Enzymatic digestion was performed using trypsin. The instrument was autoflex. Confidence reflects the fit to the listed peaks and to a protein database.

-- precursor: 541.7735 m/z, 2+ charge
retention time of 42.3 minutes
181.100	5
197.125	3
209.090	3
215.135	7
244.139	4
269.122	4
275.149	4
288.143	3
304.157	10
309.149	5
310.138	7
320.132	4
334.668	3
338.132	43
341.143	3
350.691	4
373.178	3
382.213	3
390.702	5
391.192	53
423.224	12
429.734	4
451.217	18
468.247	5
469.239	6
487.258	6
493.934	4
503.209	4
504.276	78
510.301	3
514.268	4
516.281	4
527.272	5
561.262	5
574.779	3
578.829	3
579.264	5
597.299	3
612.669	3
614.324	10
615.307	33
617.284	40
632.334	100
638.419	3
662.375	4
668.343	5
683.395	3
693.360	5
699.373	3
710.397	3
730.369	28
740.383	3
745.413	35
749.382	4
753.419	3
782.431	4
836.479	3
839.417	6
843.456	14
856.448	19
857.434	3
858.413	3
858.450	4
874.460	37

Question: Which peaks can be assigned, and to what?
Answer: 209.090 = b(2) | 304.157 = y(2) | 310.138 = a(3) | 338.132 = b(3) | 373.178 = y(3)-H2O | 391.192 = y(3) | 423.224 = a(4) | 451.217 = b(4) | 468.247 = internal-PELQ | 504.276 = y(4) | 561.262 = b(5)-H2O | 614.324 = y(5)-H2O | 615.307 = y(5)-NH3 | 632.334 = y(5) | 745.413 = y(6) | 856.448 = y(7)-H2O | 857.434 = y(7)-NH3 | 874.460 = y(7)

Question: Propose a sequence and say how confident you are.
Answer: [-17.0265]-QPELQISER (firm)

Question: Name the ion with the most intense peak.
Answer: Peak at m/z 632.334, assigned y(5): the last 5 residues (QISER), charge 1+.

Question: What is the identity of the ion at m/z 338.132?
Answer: The m/z 338.132 peak is b(3), meaning the first 3 residues (QPE), charge 1+.